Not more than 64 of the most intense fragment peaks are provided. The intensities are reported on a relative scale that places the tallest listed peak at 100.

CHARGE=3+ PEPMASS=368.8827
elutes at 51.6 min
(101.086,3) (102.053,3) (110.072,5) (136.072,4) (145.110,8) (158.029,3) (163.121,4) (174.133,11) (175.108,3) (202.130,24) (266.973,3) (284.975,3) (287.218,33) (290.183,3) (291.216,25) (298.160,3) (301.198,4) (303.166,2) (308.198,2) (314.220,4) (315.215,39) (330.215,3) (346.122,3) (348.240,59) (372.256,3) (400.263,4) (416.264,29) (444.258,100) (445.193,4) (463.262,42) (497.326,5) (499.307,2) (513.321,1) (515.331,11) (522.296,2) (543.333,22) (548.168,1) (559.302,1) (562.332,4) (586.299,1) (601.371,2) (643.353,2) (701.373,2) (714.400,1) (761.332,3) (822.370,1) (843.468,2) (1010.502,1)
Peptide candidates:
- (+144.10)-GLEVVDGK(+144.10) 99%
PTMs: an iTRAQ 4-plex tag on the N-terminus and an iTRAQ 4-plex tag on K8 | Formula: C43[13C]6H85N11[15N]2O15 | Theoretical neutral mass: 1103.6430 Da | Mass error: -15.1 ppm | Share of listed intensity explained: 82% | Bonds covered: 7 of 7 | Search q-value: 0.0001 | From protein: 3-isopropylmalate dehydrogenase (leuB, B7J4T5) | Species: Acidithiobacillus ferrooxidans | Precursor neutral mass: 1103.626 Da
Fragment annotation: 145.110 (cleaved tag); 174.133 (a1); 202.130 (b1); 287.218 (a2); 291.216 (y1); 315.215 (b2); 348.240 (y2); 416.264 (a3); 444.258 (b3); 463.262 (y3); 515.331 (a4); 543.333 (b4); 562.332 (y4)

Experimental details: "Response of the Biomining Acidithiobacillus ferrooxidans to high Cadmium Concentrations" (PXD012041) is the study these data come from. Sampled organism(s): Acidithiobacillus ferrooxidans ATCC 53993. Conditions of this sample: strain: ATCC 53993; material: cells; itraq mix: control (114), adapted to 100 mM CdSO4 (115), 60 min shock in 75 mM CdSO4 (116). Digestion was done with trypsin. The experiment used TripleTOF 5600 as its mass spectrometer.